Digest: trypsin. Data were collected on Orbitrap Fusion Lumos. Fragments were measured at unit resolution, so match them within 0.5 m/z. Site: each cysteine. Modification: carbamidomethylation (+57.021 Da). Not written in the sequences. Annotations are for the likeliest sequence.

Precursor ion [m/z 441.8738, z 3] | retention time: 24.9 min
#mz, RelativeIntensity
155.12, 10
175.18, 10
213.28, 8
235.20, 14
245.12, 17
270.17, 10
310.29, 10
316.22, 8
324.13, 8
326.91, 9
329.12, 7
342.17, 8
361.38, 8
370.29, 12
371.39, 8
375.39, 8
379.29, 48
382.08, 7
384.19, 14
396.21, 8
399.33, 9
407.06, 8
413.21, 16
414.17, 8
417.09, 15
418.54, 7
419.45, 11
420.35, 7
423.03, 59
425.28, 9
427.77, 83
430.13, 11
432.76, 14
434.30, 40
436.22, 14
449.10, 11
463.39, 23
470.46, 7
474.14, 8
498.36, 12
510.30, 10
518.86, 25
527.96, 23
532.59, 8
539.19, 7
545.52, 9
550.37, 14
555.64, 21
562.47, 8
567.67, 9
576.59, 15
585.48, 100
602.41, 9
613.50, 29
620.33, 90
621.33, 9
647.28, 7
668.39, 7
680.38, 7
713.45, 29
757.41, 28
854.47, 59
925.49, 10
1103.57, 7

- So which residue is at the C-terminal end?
  Arginine (R)

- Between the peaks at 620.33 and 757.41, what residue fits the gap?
  Gap 137.08: histidine (H), residue mass 137.06.

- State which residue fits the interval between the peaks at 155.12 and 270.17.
  Subtraction gives 115.05, which matches the residue mass of aspartate (D) (115.03).

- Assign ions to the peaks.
  175.18: y1 +R, 434.30: y4 +TTG, 620.33: y5 +W, 757.41: y6 +H, 379.29: y6(2+), 854.47: y7 +P, 427.77: y7(2+), 925.49: y8 +A, 463.39: y8(2+), 527.96: y9(2+) +E, 585.48: y10(2+) +D, 423.03: y11(3+) +P, 155.12: b2 +GP, 270.17: b3 +D, 399.33: b4 +E, 470.46: b5 +A, 316.22: y3-NH3, 602.41: y5-H2O, 436.22: p-H2O(3+), 621.33: y5+i

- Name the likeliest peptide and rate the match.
  * GPDEAPHWTTGR 0.99

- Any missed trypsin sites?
  Zero missed sites.

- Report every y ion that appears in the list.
  y1, y4, y5, y6, y7, y8, y9, y10 and y11.

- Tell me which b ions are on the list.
  b2, b3, b4 and b5.

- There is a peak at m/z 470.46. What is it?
  The signal at m/z 470.46 is annotated b5: the first 5 residues (GPDEA), charge 1+.